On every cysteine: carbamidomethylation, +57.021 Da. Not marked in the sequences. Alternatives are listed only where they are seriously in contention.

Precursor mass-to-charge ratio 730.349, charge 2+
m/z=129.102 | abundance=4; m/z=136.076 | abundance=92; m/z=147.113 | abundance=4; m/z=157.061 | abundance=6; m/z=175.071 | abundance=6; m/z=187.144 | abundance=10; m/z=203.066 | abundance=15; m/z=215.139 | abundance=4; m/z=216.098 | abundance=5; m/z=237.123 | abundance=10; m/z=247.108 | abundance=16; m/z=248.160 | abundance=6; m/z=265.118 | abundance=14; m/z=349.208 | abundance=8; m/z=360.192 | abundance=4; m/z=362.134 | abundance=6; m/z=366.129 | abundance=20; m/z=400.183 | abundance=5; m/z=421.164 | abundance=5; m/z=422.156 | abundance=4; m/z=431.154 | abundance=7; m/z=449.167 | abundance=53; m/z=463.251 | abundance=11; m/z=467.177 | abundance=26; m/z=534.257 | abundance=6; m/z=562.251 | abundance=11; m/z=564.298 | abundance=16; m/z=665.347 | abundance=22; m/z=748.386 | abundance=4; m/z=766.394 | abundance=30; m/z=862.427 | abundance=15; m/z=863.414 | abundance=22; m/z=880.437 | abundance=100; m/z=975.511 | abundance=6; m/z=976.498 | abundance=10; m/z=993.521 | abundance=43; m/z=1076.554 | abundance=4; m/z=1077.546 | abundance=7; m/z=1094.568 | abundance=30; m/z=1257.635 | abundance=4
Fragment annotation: {"147.113": "y1 +K", "248.160": "y2 +T", "349.208": "y3 +T", "463.251": "y4 +N", "564.298": "y5 +T", "665.347": "y6 +T", "766.394": "y7 +T", "880.437": "y8 +N", "993.521": "y9 +I", "1094.568": "y10 +T", "1257.635": "y11 +Y", "203.066": "b2 +SD", "366.129": "b3 +Y", "467.177": "b4 +T", "129.102": "y1-H2O", "748.386": "y7-H2O", "862.427": "y8-H2O", "863.414": "y8-NH3", "975.511": "y9-H2O", "976.498": "y9-NH3", "1076.554": "y10-H2O", "1077.546": "y10-NH3", "449.167": "b4-H2O", "562.251": "b5-H2O", "175.071": "a2", "187.144": "TI-CO internal", "215.139": "TI internal", "216.098": "NT internal", "237.123": "YT-CO internal", "247.108": "YT-H2O internal", "265.118": "YT internal", "136.076": "immonium Y"}
Hits:
1) SDYTINTTTNTTK, near certain
Mods: none | Chemical formula: C60H98N16O26 | Share of listed intensity explained: 94% | Bonds covered: 11 of 12 | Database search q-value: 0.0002 | Protein: Uncharacterized protein (PBR_1849, D8DUU6) | Location: 809-821 | Organism: Segatella baroniae | Stretches of unproven order: S1-D2

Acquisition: organism=Segatella baroniae B14. Sample details: strain: B14; material: cells; medium: M2-B. The peptides come from proteins digested with trypsin. Instrument: Q Exactive HF (fragmentation by HCD).